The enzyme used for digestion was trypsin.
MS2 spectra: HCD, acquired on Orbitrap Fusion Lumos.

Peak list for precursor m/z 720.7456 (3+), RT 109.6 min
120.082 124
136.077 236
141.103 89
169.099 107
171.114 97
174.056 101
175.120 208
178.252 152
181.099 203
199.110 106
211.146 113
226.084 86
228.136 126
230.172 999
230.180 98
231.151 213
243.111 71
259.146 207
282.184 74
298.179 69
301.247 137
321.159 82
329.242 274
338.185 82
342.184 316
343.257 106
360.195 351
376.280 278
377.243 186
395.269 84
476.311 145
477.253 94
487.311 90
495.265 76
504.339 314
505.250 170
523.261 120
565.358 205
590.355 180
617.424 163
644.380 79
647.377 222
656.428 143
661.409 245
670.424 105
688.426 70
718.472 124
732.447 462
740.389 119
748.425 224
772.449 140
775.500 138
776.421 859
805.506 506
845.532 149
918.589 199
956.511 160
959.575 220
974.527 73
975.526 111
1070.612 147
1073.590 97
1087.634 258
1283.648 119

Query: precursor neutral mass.
Subtract 1.00728 from the m/z and multiply the result by 3: 2159.215 Da.

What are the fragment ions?
120.082 = imm(F); 136.077 = imm(Y); 175.120 = y1; 230.172 = intact tag; 282.184 = int(IAP); 298.179 = int(PTV); 321.159 = y2-17; 338.185 = y2; 377.243 = b1; 395.269 = int(IAPL); 476.311 = b2; 590.355 = b3; 644.380 = y11^2; 647.377 = b4; 661.409 = y5; 732.447 = y6; 748.425 = y13-18^2; 776.421 = b5; 845.532 = y7; 956.511 = b7-18; 959.575 = y8; 974.527 = b7; 1070.612 = y9-17; 1073.590 = b8; 1087.634 = y9

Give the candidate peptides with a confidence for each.
[TMT6plex]-FVNGEPTVQNIAPLIYR 99%

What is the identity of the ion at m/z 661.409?
The m/z 661.409 peak is y5, meaning the last 5 residues (PLIYR), charge 1+.

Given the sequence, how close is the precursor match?
The error is +9.6 ppm, given a calculated m/z of 720.7387.